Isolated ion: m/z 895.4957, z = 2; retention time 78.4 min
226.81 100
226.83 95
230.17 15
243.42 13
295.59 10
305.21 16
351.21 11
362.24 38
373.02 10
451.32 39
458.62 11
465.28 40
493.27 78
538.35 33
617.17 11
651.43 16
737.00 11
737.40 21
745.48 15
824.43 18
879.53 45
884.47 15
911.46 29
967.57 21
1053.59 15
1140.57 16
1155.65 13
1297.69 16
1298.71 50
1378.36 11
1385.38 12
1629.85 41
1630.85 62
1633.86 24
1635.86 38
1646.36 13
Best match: [TMTpro]-GMPFSSPMLSK[TMTpro] - confident, 99%
Elemental formula: C68[13C]14H134N14[15N]4O21S2
Monoisotopic mass: 1788.9763 Da
Precursor error: +0.3 ppm
Matched intensity: 38%
Bonds covered: 8 of 10
Organism: Bdellovibrio bacteriovorus
Neutral mass: 1788.977 Da
Residues the ladder does not order: P3-F4, P7-M8
What each peak is: 451.32 is y1; 538.35 is y2; 651.43 is y3; 879.53 is y5; 1053.59 is y7; 362.24 is b1; 493.27 is b2; 737.40 is b4; 824.43 is b5; 911.46 is b6; 465.28 is a2; 305.21 is cleaved tag

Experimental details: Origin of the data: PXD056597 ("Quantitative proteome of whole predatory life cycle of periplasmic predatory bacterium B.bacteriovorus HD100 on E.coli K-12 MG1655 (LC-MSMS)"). The sample was obtained from Bdellovibrio bacteriovorus HD100. Sample conditions: strain: HD100 and K-12 MG1655; material: cell pellet; genotype: wild type; medium: Ca/HEPES buffer. For digestion, trypsin was used. Mass spectrometer: Orbitrap Fusion Lumos.